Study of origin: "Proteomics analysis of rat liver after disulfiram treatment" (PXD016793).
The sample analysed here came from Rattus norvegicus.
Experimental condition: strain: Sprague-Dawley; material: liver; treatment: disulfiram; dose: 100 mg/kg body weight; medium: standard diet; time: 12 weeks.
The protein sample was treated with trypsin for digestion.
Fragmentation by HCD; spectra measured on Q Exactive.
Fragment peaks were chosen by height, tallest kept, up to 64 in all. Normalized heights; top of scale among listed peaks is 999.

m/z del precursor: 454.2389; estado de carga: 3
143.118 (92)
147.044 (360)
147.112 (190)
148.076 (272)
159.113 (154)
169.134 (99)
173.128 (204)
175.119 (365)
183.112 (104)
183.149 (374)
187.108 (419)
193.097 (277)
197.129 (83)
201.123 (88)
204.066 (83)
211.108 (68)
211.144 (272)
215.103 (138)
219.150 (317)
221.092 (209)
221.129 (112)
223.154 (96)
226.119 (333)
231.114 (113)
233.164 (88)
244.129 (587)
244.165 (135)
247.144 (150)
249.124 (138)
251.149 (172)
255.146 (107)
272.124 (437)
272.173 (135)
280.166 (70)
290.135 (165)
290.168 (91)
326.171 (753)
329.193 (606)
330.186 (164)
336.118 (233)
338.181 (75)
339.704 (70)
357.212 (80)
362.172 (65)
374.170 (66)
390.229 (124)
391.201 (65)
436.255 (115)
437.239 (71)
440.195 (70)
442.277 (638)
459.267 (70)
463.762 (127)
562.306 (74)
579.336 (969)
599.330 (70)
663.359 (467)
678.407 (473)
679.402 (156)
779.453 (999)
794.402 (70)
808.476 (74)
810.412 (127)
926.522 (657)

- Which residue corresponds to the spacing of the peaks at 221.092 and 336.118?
  Observed 115.026, residue mass 115.027, matched to aspartate (D).

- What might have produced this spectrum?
  1. YGDVFTVHLGPR	very strong, 99%

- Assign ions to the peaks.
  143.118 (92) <?>
147.044 (360) <?>
147.112 (190) <?>
148.076 (272) <?>
159.113 (154) <?>
169.134 (99) <?>
173.128 (204) <internal TV-CO>
175.119 (365) <y1>
183.112 (104) <internal TV-H2O>
183.149 (374) <?>
187.108 (419) <internal DV-CO>
193.097 (277) <a2>
197.129 (83) <?>
201.123 (88) <internal TV>
204.066 (83) <?>
211.108 (68) <?>
211.144 (272) <?>
215.103 (138) <internal DV>
219.150 (317) <internal VF-CO>
221.092 (209) <b2>
221.129 (112) <internal FT-CO>
223.154 (96) <internal HL-CO>
226.119 (333) <?>
231.114 (113) <internal FT-H2O>
233.164 (88) <?>
244.129 (587) <?>
244.165 (135) <?>
247.144 (150) <internal VF>
249.124 (138) <internal FT>
251.149 (172) <internal HL>
255.146 (107) <y2-NH3>
272.124 (437) <internal GDV>
272.173 (135) <y2>
280.166 (70) <?>
290.135 (165) <?>
290.168 (91) <y5 2+>
326.171 (753) <?>
329.193 (606) <y3>
330.186 (164) <?>
336.118 (233) <b3>
338.181 (75) <internal TVH>
339.704 (70) <y6 2+>
357.212 (80) <?>
362.172 (65) <internal DVF>
374.170 (66) <?>
390.229 (124) <y7 2+>
391.201 (65) <?>
436.255 (115) <?>
437.239 (71) <?>
440.195 (70) <?>
442.277 (638) <y4>
459.267 (70) <?>
463.762 (127) <y8 2+>
562.306 (74) <y5-NH3>
579.336 (969) <y5>
599.330 (70) <?>
663.359 (467) <?>
678.407 (473) <y6>
679.402 (156) <?>
779.453 (999) <y7>
794.402 (70) <?>
808.476 (74) <?>
810.412 (127) <?>
926.522 (657) <y8>